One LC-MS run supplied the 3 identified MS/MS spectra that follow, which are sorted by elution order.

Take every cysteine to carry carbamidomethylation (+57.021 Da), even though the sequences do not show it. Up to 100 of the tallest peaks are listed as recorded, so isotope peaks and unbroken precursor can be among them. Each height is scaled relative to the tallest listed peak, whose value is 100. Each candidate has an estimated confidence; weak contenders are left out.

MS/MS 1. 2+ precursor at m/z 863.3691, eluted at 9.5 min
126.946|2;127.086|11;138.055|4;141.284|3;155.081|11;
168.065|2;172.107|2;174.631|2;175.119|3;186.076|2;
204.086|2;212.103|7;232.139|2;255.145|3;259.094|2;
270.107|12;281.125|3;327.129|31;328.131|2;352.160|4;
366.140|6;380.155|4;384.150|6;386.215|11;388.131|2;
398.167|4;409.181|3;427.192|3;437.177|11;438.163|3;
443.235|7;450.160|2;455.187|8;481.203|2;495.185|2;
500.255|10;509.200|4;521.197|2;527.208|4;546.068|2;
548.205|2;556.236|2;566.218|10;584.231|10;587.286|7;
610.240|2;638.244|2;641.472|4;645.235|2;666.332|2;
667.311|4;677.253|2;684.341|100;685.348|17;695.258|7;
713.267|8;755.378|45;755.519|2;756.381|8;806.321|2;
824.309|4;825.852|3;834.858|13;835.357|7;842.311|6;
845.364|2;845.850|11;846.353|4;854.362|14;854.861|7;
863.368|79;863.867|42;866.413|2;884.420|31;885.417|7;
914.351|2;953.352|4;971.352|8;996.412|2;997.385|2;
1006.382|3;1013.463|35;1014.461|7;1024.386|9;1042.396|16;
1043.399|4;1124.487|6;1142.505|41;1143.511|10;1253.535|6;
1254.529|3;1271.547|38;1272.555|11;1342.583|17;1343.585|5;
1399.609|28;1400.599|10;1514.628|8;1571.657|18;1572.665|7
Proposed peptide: GPGDGAEEEEAPSGGPGGR (near certain)
Explained intensity: 89%
Precursor neutral mass: 1724.724 Da
Order not shown by the fragments: P16-G17
Assignments: a2 (127.086); b2 (155.081); y1 (175.119); b3 (212.103); y2 (232.139); int(EE) (259.094); int(PGD) (270.107); b4 (327.129); b4 isotope (328.131); b5-H2O (366.140); b5 (384.150); y4 (386.215); int(EEE) (388.131); int(PGDGA) (398.167); a6 (427.192); b6-H2O (437.177); y5 (443.235); b6 (455.187); y6 (500.255); int(PGDGAE) (527.208); a7 (556.236); b7-H2O (566.218); b7 (584.231); y7 (587.286); y8-H2O (666.332); y8-NH3 (667.311); y8 (684.341); y8 isotope (685.348); b8-H2O (695.258); b8 (713.267); y9 (755.378); y9 isotope (756.381); b9-H2O (824.309); y18-H2O++ (825.852); y18++ (834.858); y18++ isotope (835.357); b9 (842.311); prec-H2O++ (854.362); prec-H2O++ isotope (854.861); prec++ (863.368); prec++ isotope (863.867); y10-H2O (866.413); y10 (884.420); y10 isotope (885.417); b10-H2O (953.352); b10 (971.352); y11 (1013.463); y11 isotope (1014.461); b11-H2O (1024.386); b11 (1042.396); b11 isotope (1043.399); y12-H2O (1124.487); y12 (1142.505); y12 isotope (1143.511); y13-H2O (1253.535); y13-H2O isotope (1254.529); y13 (1271.547); y13 isotope (1272.555); y14 (1342.583); y14 isotope (1343.585); y15 (1399.609); y16 (1514.628); y17 (1571.657); y17 isotope (1572.665)

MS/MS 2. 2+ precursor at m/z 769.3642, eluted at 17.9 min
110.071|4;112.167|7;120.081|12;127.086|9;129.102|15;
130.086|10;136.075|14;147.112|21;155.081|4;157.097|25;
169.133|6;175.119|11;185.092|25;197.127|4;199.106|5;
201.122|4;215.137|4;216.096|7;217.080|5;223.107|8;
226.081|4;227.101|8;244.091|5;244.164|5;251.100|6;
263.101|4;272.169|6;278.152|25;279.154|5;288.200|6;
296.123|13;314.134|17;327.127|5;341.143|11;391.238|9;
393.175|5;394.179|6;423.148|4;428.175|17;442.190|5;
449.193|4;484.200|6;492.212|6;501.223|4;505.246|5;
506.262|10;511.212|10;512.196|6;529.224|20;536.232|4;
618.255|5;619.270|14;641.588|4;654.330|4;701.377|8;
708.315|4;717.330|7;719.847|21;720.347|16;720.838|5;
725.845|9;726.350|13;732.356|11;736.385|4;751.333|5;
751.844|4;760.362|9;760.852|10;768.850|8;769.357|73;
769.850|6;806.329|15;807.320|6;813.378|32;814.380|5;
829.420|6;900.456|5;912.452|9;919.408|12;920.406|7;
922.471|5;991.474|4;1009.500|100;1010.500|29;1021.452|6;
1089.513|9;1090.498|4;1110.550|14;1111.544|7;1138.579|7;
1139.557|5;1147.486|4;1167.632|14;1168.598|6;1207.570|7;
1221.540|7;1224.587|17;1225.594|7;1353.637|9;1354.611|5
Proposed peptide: SPENTPVSGYDIMK (near certain)
Explained intensity: 65%
Precursor neutral mass: 1536.714 Da
Order not shown by the fragments: G9-Y10
Assignments: y1-H2O (129.102); y1-NH3 (130.086); imm(Y) (136.075); y1 (147.112); a2 (157.097); int(PV-CO) (169.133); b2 (185.092); int(PV) (197.127); int(TP) (199.106); int(NT) (216.096); int(EN-H2O) (226.081); int(PE) (227.101); int(EN) (244.091); y2 (278.152); y2 isotope (279.154); b3-H2O (296.123); b3 (314.134); int(PEN) (341.143); y3 (391.238); int(SGYD) (423.148); b4 (428.175); int(PENT) (442.190); y4 (506.262); b5-H2O (511.212); b5-NH3 (512.196); b5 (529.224); int(PVSGYD) (619.270); b7-NH3 (708.315); y13-NH3++ (717.330); y13++ (725.845); y6 (726.350); prec-H2O++ (760.362); prec-NH3++ (760.852); prec++ (769.357); y7 (813.378); y7 isotope (814.380); y8 (912.452); y9 (1009.500); y9 isotope (1010.500); y10 (1110.550); y10 isotope (1111.544); b11 (1147.486); y11-NH3 (1207.570); y11 (1224.587); y11 isotope (1225.594); y12 (1353.637)

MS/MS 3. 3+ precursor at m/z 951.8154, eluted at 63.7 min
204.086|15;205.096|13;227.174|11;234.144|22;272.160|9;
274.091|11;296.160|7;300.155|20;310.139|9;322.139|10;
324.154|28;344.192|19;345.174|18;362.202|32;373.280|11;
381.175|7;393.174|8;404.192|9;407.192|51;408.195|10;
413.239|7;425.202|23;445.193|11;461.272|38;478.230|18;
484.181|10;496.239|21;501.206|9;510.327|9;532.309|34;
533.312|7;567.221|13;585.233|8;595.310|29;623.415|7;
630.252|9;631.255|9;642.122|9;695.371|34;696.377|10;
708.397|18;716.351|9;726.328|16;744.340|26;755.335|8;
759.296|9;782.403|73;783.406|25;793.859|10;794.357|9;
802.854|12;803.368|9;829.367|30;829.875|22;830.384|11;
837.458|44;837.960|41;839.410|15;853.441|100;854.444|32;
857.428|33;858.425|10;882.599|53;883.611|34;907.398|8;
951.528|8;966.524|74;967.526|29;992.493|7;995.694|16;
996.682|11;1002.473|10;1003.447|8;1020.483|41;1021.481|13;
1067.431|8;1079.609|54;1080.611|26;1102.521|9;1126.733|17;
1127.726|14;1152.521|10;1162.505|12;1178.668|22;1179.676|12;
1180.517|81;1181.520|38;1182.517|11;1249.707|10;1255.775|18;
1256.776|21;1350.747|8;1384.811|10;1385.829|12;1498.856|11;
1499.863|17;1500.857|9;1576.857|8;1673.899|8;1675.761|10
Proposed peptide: EGILSDEIYCPPETAVLLASYAVQSK (near certain)
Explained intensity: 65%
Precursor neutral mass: 2852.424 Da
Order not shown by the fragments: E1-I3, S5-E7, P12-T14, S25-K26
Assignments: int(IL) (227.174); y2 (234.144); a3 (272.160); b3 (300.155); int(ASY) (322.139); int(PPE) (324.154); y3-H2O (344.192); y3-NH3 (345.174); y3 (362.202); int(ASYA) (393.174); b4 (413.239); int(PPET) (425.202); int(LSDE) (445.193); y4 (461.272); int(PPETA) (496.239); y5 (532.309); y5 isotope (533.312); int(PPETAV) (595.310); y6 (695.371); y6 isotope (696.377); b7-H2O (726.328); b7 (744.340); y7 (782.403); y7 isotope (783.406); y16++ (837.458); y16++ isotope (837.960); b8-H2O (839.410); y8 (853.441); y8 isotope (854.444); b8 (857.428); b8 isotope (858.425); y9 (966.524); y9 isotope (967.526); a9 (992.493); b9-H2O (1002.473); b9 (1020.483); b9 isotope (1021.481); y10 (1079.609); y10 isotope (1080.611); a10 (1152.521); b10-H2O (1162.505); y11 (1178.668); y11 isotope (1179.676); b10 (1180.517); b10 isotope (1181.520); b10 2nd isotope (1182.517); y12 (1249.707); y15 (1576.857); y16 (1673.899); b15 (1675.761)

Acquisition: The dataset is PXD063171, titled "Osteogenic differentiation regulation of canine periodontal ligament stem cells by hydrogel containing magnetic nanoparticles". The sample is from Canis lupus lupus. The study tests whether an injectable silk fibroin hydrogel containing magnetic nanohydroxyapatite and/or osteogenic growth peptide promotes osteogenic differentiation of canine periodontal ligament stem cells. Proteomics of cells cultured with the different hydrogel formulations was used to identify the signalling pathways involved. Sample conditions: material: periodontal ligament stem cells. The protease here was trypsin. Instrument: Q Exactive.